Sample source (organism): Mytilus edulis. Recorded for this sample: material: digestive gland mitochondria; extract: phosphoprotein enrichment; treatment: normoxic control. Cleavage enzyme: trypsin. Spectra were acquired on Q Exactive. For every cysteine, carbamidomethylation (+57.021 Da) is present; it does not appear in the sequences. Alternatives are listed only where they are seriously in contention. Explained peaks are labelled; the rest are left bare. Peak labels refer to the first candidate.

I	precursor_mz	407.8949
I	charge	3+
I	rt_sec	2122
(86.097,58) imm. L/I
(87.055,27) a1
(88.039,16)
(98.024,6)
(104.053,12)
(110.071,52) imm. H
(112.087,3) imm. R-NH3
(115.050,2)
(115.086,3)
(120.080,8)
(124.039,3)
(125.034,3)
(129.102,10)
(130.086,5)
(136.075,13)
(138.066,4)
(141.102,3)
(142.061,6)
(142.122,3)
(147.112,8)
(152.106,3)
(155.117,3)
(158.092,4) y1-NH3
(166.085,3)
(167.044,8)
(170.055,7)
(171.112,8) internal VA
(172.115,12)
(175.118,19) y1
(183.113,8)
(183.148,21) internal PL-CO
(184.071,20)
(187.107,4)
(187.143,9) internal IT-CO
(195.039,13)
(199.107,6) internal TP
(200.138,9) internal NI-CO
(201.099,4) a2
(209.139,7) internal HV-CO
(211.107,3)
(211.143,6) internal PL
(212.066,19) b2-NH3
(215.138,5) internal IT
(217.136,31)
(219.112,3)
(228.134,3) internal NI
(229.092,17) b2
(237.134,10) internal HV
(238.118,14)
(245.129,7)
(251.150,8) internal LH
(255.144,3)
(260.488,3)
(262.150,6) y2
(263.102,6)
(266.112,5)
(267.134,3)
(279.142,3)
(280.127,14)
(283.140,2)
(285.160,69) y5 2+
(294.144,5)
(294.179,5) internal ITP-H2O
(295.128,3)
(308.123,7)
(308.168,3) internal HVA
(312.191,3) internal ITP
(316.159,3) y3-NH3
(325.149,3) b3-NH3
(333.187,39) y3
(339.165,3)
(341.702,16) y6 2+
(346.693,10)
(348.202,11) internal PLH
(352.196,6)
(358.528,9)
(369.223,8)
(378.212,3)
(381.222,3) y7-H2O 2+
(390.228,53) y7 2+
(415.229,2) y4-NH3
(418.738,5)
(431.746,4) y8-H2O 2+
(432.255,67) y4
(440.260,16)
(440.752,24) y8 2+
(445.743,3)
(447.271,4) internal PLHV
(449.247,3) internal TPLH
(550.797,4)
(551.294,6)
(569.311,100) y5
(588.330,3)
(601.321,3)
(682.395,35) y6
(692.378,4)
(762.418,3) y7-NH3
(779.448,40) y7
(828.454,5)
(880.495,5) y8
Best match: NNITPLHVASR - high
Modified residues: none
Precursor mass error: +0.2 ppm
Intensity explained: 67%
Bonds covered: 9 of 10
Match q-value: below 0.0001
From protein: ANK (MEDL_67026, A0A8S3VL63)
Protein positions: 261-271
Residues whose order the peaks leave open: none